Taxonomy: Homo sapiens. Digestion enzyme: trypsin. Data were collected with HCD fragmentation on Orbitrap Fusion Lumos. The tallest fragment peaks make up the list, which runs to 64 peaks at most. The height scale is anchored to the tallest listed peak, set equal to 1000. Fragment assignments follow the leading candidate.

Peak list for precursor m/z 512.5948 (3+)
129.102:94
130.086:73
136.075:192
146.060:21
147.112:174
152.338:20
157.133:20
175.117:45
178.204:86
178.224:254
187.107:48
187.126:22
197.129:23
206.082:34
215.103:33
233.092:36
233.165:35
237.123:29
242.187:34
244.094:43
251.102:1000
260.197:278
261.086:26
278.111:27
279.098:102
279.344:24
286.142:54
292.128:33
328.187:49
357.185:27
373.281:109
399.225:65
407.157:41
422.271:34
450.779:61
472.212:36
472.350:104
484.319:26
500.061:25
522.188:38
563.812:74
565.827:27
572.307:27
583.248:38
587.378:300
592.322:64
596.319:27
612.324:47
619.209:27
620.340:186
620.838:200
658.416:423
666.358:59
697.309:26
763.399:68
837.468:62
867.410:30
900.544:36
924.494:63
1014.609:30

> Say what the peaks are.
a2 = 251.102, y6 = 658.416, y5 = 587.378, y2 = 260.197, y10-NH3++ = 620.838, Y immonium = 136.075, y10-H2O++ = 620.340, y1 = 147.112, y3 = 373.281, y4 = 472.350, b2 = 279.098, y1-H2O = 129.102, y1-NH3 = 130.086, internal ADVI = 399.225, y7++ = 450.779, internal ADV = 286.142, internal DVI = 328.187, internal DV-CO = 187.107, internal QD = 244.094, b3 = 407.157, b4 = 522.188, y7 = 900.544, internal DNK(gg) = 472.212, y2-H2O = 242.187, internal YQ = 292.128, internal DV = 215.103, b2-H2O = 261.086

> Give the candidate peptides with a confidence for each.
DYQDNK(gg)ADVILK
Certainty: 0.99
Alternatives: none

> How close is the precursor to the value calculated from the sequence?
The calculated m/z equals 512.5949; accordingly, the error equals -0.1 ppm.